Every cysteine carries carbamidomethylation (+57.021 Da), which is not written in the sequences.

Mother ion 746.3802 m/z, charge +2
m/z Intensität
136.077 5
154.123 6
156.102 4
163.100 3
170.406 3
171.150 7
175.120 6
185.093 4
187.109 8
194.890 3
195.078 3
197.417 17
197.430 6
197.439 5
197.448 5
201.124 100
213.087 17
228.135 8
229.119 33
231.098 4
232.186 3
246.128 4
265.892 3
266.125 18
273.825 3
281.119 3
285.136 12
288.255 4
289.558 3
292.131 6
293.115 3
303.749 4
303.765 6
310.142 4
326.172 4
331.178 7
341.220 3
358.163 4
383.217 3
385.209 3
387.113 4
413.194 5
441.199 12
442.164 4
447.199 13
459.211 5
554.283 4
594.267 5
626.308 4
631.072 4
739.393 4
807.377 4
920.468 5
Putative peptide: DIETIINVFHQY
Confidence in the match: 70%
Competing matches: DLETIINVFHQY, probability 30%
These differ only by I and L, which have the same mass.
Measured neutral mass: 1490.746 Da
Labelled peaks under the best match: 310.142 y2 +QY; 447.199 y3 +H; 594.267 y4 +F; 807.377 y6 +NV; 920.468 y7 +I; 229.119 b2 +DI; 358.163 b3 +E; 459.211 b4 +T; 292.131 y2-H2O; 293.115 y2-NH3; 441.199 b4-H2O; 554.283 b5-H2O; 201.124 a2; 213.087 int ET-H2O; 228.135 int IN; 231.098 int ET; 266.125 int HQ; 285.136 int FH; 341.220 int IIN; 413.194 int FHQ; 136.077 immonium Y

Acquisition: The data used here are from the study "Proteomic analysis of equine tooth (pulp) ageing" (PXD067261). The sample was sourced from Equus caballus. Proteins were proteolysed with trypsin. Which instrument? Q Exactive HF.